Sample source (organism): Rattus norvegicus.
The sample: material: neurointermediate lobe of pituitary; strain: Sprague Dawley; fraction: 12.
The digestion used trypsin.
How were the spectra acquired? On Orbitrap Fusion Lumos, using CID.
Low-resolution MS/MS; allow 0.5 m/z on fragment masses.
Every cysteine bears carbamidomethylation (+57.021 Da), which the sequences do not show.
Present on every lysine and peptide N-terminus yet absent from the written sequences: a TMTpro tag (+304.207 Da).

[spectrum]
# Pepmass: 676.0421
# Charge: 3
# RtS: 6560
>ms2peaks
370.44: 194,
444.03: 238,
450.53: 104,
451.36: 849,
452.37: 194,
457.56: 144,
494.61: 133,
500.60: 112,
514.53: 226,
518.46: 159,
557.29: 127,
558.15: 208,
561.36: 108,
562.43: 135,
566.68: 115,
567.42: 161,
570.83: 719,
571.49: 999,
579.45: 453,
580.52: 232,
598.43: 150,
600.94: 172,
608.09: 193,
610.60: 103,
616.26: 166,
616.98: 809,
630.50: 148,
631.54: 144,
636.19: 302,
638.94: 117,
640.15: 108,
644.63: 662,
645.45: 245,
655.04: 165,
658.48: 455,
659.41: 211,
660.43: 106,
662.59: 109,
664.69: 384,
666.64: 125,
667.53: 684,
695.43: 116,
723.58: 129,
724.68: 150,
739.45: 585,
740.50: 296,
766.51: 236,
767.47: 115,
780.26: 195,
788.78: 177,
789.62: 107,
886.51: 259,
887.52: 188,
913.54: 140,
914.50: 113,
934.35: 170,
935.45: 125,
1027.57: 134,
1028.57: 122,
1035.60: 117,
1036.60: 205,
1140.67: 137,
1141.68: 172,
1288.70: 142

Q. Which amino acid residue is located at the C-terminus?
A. Lysine (K).

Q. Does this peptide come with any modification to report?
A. Negative.

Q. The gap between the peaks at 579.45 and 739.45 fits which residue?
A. The difference is 160.00, which corresponds to cysteine (C) with carbamidomethylation, residue mass 160.03.

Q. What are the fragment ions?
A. [(451.36, "y1"), (579.45, "y2"), (739.45, "y3"), (370.44, "y3^2"), (886.51, "y4"), (444.03, "y4^2"), (500.60, "y5^2"), (557.29, "y6^2"), (666.64, "y8^2"), (695.43, "b3"), (766.51, "b4"), (913.54, "b5"), (457.56, "b5^2"), (1027.57, "b6"), (514.53, "b6^2"), (1140.67, "b7"), (570.83, "b7^2"), (644.63, "b8^2"), (724.68, "b9^2"), (788.78, "b10^2"), (561.36, "y2-H2O"), (667.53, "a3"), (452.37, "y1 M+1"), (580.52, "y2 M+1"), (740.50, "y3 M+1"), (767.47, "b4 M+1"), (887.52, "y4 M+1")]

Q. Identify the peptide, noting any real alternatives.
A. NLYAFNLFCQK 0.99

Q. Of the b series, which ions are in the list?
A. b3, b4, b5, b6, b7, b8, b9 and b10.

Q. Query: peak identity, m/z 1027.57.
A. For m/z 1027.57, the assignment is b6: the first 6 residues (NLYAFN), charge 1+.

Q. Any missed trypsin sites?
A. The peptide contains none.

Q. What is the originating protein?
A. VPS39 subunit of HOPS complex (Vps39, A0A0G2KA50), residues 348 to 358 (other genes whose proteins hold it: 1).